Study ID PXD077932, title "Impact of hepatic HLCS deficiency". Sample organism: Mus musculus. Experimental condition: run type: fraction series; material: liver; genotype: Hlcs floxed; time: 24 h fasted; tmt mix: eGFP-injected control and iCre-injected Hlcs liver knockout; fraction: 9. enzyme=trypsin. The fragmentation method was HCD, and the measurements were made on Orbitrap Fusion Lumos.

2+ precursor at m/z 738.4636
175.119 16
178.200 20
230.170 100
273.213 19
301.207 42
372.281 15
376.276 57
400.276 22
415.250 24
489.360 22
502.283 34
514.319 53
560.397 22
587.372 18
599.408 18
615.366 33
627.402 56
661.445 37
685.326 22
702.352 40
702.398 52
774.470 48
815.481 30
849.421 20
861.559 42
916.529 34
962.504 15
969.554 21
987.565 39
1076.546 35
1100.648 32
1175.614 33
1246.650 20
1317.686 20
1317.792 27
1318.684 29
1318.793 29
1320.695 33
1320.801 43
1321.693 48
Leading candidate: [TMT6plex]-GQSISITAIK[TMT6plex] (confidence 99%)
PTMs: a TMT 6/10/11-plex tag on the N-terminus and a TMT 6/10/11-plex tag on K10
Theoretical neutral mass: 1474.9125 Da
Error: +0.1 ppm
Explained intensity: 45%
Source protein: Complement component C7 (C7, D3YXF5)
Location: 828-837
Observed mass: 1474.913 Da
Residues the ladder does not order: G1-Q2
Labelled peaks: 230.170 = intact tag, 376.276 = y1, 415.250 = b2, 489.360 = y2, 502.283 = b3, 560.397 = y3, 587.372 = a4, 615.366 = b4, 661.445 = y4, 702.398 = b5, 815.481 = b6, 861.559 = y6, 916.529 = b7, 969.554 = b8-H2O, 987.565 = b8, 1100.648 = b9